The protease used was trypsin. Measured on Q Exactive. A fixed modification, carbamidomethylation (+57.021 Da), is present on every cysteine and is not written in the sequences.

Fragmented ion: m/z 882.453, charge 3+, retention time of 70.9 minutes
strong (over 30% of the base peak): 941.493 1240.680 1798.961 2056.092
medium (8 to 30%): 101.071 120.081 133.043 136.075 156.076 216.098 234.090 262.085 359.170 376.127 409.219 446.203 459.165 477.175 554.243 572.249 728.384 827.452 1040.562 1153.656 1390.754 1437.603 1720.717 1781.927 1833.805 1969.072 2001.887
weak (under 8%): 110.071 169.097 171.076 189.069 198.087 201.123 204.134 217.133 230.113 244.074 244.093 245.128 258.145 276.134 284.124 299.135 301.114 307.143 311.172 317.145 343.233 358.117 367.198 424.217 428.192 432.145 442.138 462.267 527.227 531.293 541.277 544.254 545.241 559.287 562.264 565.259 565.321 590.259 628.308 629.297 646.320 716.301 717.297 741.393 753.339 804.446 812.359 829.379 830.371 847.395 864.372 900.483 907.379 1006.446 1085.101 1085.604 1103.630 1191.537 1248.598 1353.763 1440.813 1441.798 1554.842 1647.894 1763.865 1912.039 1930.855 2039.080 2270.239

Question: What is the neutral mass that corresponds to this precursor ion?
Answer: 2644.337 Da [(m/z − 1.00728) × 3].

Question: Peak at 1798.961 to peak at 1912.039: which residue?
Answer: They sit 113.078 apart, and that matches leucine or isoleucine (L/I) (residue mass 113.084).

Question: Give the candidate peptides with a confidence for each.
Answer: CTNTISGIPFNSISLVNVYRPGVH
Confidence: 99%

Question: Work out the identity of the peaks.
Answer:
y16	1798.961
y19	2056.092
y11	1240.680
y8	941.493
b4-H2O	459.165
y4	409.219
y9	1040.562
b4	477.175
y6	728.384
y1	156.076
b2	262.085
int(PFN)	359.170
imm F	120.081
y16-NH3	1781.927
b5-H2O	572.249
y18	1969.072
int(PFNS)	446.203
int(TN)	216.098
y10	1153.656
imm Y	136.075
b3	376.127
y7	827.452
a2	234.090
a1	133.043
b8-NH3	830.371
y5	565.321
int(PF-CO)	217.133
int(PF)	245.128
y14	1554.842
y12	1353.763
b3-H2O	358.117
a5	562.264
imm H	110.071
y20++ isotope	1085.604
b8-H2O	829.379
y19-NH3	2039.080
int(PFNSI)	559.287
b8	847.395
y17	1912.039
b5	590.259
int(TNT-H2O)	299.135
y21	2270.239
int(TNT)	317.145
b7-H2O	716.301
int(ISG)	258.145
int(IS)	201.123
int(TN-H2O)	198.087
b2-H2O	244.074
int(PFNSIS)	646.320
y20++	1085.101